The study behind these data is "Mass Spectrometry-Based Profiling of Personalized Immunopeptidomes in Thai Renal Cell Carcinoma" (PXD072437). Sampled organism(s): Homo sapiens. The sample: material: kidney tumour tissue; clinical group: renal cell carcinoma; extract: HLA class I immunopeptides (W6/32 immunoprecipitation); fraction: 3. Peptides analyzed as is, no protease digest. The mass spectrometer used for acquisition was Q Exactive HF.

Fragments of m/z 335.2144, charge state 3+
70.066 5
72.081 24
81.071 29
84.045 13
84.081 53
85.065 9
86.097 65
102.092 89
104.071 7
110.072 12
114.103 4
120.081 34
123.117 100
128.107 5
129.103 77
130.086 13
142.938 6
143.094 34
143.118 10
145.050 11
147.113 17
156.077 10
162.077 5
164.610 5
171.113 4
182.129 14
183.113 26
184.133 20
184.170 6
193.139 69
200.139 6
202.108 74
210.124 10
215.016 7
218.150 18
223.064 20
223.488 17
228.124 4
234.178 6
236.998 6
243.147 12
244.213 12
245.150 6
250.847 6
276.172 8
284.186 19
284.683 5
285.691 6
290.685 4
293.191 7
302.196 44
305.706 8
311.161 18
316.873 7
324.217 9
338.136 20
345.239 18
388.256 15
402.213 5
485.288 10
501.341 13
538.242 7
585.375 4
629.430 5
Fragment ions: 72.081 Imm-V | 84.045 Imm-Q-NH3 | 84.081 Imm-K-NH3 | 86.097 Imm-L/I | 120.081 Imm-F | 129.103 y1-H2O | 130.086 y1-NH3 | 147.113 y1 | 200.139 a2 | 210.124 b2-H2O | 218.150 y2 | 243.147 b4-H2O(2+) | 388.256 y4 | 485.288 b4-H2O | 501.341 y5 | 629.430 y6
First choice: QVFKLGLAK - favoured or QVFKILGAK - outside chance
Different peptides fit this precursor.
Neutral mass: 1002.621 Da